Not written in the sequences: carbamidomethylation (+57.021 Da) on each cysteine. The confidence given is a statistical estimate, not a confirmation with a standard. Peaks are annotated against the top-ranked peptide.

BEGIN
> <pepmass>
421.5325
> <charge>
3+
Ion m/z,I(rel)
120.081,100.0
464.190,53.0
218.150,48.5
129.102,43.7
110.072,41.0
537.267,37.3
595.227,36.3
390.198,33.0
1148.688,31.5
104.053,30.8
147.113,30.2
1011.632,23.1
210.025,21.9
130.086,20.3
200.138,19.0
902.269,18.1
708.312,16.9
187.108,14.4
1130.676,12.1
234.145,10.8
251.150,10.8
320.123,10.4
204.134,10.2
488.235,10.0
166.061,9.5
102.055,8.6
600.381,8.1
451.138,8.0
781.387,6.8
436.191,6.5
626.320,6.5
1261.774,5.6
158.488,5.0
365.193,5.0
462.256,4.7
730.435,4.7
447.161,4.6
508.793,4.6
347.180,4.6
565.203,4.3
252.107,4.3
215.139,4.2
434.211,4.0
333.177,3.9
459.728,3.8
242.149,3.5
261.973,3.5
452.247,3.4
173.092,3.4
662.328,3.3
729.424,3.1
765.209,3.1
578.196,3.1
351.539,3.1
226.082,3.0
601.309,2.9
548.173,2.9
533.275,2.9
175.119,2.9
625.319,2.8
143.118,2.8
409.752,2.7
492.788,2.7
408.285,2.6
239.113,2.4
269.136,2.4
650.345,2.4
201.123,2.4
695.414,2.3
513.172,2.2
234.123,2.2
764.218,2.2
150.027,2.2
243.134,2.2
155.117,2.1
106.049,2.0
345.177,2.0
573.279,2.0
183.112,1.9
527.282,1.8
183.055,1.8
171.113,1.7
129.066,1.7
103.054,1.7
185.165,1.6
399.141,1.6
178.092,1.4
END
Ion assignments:
mz,ion
147.11,y1 +K
218.15,y2 +A
333.18,y3 +D
390.20,y4 +G
537.27,y5 +F
269.14,y5^2
650.35,y6 +L
781.39,y7 +M
459.73,y8^2 +H
129.10,y1-H2O
130.09,y1-NH3
200.14,y2-H2O
201.12,y2-NH3
226.08,b2-H2O
464.19,b4-H2O
595.23,b5-H2O
708.31,b6-H2O
102.06,a1
239.11,internal-TH
320.12,internal-FGD
104.05,Imm-M
110.07,Imm-H
120.08,Imm-F
Interpretation: ENTHMLFGDAK (almost certain)
Modifications: none
Formula: C54H83N15O18S
Calculated mass: 1261.5761 Da
Intensity explained: 62%
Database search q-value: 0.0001
Measured neutral mass: 1261.576 Da
Stretches of unproven order: E1-T3

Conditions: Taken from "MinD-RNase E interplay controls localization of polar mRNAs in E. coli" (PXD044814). Species: Escherichia coli. Recorded for this sample: strain: chi1488 (minicell-producing); material: minicells (cell poles); extract: anti-GFP pull-down of MS2-GFP-bound RNA, on-bead tryptic digest. Enzyme: trypsin. Note that the instrument was Q Exactive Plus. These are deconvoluted peaks, so an ion of higher charge, the precursor included, can appear at its 1+ m/z.